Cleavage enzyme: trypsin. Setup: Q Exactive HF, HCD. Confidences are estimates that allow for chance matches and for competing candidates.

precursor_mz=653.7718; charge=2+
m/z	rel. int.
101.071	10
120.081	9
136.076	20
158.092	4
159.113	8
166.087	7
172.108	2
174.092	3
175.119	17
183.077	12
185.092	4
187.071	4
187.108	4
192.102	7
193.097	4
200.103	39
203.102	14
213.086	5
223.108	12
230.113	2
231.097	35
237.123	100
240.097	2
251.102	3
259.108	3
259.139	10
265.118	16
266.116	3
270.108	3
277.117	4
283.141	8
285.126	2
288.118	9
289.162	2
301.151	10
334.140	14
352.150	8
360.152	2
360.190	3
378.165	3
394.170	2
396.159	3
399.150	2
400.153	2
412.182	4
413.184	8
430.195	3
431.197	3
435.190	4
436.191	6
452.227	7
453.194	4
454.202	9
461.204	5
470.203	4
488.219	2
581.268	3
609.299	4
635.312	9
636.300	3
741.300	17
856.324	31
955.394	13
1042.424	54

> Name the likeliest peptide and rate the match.
1) TYSVDC[+57.0215]EYNR (99%)

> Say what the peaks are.
- 175.119: y1
- 289.162: y2
- 452.227: y3
- 581.268: y4
- 741.300: y5
- 856.324: y6
- 955.394: y7
- 1042.424: y8
- 265.118: b2
- 352.150: b3
- 158.092: y1-NH3
- 334.140: b3-H2O
- 237.123: a2
- 159.113: internal SV-CO
- 187.108: internal SV
- 223.108: internal YS-CO
- 251.102: internal YS
- 136.076: immonium Y

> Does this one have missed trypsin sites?
None were missed.